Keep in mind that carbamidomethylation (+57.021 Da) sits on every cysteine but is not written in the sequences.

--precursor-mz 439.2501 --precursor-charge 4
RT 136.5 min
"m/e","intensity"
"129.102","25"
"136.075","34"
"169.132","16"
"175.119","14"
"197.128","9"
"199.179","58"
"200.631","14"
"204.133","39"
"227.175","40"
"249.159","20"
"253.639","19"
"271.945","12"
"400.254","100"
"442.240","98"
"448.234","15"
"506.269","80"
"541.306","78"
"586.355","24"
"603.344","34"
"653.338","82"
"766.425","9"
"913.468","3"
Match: RGLDVVDTGAAISVPVGK, probability 0.90
Modifications: none
Molecular formula: C76H132N22O25
Monoisotopic mass: 1752.9734 Da
Error: -1.2 ppm
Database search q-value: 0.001
Species: Pseudomonas putida
Measured neutral mass: 1752.971 Da
Residues whose order the peaks leave open: R1-D4, V6-G9, A10-I12, S13-V14, P15-V16, G17-K18
Peak annotations: {"129.102": "y1-H2O", "169.132": "internal VP-CO", "197.128": "internal VP", "200.631": "y4^2+", "204.133": "y2", "400.254": "y4", "442.240": "b4", "448.234": "b9-H2O^2+", "541.306": "b5", "586.355": "y6", "913.468": "b9"}

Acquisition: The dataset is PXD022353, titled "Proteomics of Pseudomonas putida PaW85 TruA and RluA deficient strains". The sample analysed here came from Pseudomonas putida KT2440. Protease used: trypsin. The mass spectrometer used for acquisition was LTQ Orbitrap XL.